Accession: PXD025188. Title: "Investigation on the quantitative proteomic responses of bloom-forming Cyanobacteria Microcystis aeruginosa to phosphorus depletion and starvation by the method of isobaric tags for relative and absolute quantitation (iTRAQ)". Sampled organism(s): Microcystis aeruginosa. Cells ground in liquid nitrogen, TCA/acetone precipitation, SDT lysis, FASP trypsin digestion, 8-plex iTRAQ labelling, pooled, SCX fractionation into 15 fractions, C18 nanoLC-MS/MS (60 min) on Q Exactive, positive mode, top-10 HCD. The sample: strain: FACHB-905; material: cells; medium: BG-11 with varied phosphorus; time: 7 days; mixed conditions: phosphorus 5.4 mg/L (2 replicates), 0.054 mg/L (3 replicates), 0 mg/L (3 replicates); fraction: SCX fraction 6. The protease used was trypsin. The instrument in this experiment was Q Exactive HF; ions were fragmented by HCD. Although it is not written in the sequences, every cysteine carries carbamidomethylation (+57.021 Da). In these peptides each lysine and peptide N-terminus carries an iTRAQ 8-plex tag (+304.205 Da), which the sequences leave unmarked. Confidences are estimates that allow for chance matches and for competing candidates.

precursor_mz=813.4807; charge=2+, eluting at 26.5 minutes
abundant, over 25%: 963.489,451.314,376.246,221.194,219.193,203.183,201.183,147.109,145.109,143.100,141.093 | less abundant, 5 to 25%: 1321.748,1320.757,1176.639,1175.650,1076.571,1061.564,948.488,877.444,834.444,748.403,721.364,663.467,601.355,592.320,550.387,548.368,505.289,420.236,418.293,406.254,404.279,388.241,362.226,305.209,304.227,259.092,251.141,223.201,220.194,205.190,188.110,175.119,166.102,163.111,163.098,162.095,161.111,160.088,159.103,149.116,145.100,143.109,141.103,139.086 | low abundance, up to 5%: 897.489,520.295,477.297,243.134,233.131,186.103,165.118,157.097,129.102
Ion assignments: y1 = 451.31; b1 = 376.25; b6 = 963.49; intact tag = 305.21; b7 = 1076.57; b2 = 505.29; b4 = 721.36; b5 = 834.44; b8 = 1175.65; y2 = 550.39; y4-NH3++ = 388.24; b3 = 592.32; y3 = 663.47; a2 = 477.30
Putative peptide: AESELELVK [near certain]
Calculated monoisotopic mass: 1624.9497 Da
Share of listed intensity explained: 26%
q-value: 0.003
Neutral mass: 1624.947 Da
Peptide ends: one end was not made by the enzyme